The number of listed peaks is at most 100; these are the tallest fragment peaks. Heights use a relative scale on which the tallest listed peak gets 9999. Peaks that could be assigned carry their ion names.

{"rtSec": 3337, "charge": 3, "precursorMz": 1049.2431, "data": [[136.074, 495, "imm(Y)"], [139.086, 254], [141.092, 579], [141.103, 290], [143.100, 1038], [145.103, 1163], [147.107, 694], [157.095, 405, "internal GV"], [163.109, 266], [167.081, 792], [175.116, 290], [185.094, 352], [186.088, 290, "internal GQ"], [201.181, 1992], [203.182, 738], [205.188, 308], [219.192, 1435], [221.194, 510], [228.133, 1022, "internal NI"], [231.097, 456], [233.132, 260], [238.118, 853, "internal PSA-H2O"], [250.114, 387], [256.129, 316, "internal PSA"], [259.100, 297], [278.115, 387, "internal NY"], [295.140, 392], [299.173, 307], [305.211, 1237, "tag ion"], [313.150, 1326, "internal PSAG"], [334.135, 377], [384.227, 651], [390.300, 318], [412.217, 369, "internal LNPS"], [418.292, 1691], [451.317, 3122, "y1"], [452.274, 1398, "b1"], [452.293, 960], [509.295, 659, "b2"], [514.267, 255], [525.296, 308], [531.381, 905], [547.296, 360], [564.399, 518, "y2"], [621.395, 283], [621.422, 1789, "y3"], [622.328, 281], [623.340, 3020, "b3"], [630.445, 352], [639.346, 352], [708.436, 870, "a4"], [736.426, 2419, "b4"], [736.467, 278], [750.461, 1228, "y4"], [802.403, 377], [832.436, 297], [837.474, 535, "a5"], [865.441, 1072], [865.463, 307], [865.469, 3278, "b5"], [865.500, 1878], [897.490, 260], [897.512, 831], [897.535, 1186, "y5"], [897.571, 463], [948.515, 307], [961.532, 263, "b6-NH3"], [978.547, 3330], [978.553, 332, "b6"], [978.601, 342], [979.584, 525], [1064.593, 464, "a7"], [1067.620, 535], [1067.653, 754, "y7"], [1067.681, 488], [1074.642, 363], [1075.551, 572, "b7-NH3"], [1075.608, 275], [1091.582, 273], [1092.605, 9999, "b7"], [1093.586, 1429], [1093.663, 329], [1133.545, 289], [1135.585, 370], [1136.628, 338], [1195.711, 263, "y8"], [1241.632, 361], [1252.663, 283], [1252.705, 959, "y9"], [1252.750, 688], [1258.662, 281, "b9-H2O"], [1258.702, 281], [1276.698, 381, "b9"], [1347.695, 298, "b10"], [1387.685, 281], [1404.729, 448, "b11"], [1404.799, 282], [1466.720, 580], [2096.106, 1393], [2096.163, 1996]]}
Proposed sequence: (+304.21)-FGNIELNPSAGVLNYGQGLFEGLK(+304.21) 99%
Mods: an iTRAQ 8-plex tag on the N-terminus and an iTRAQ 8-plex tag on K24
Chemical formula: C130[13C]14H225N35[15N]2O41
Calculated monoisotopic mass: 3144.7069 Da
Error: +0.2 ppm
Matched intensity: 50%
Bonds covered: 18 of 23
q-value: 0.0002
From protein: Branched-chain-amino-acid aminotransferase (Ahy_B05g079749, A0A444ZAT6)
Protein's organism: Arachis hypogaea

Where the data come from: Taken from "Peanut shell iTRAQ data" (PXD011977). The sample was obtained from Arachis hypogaea. Recorded for this sample: run type: fraction series; material: shell; extract: high-pH reversed-phase peptide fraction; itraq channels: mixed treatment conditions. The digesting enzyme was trypsin. Recorded on TripleTOF 5600.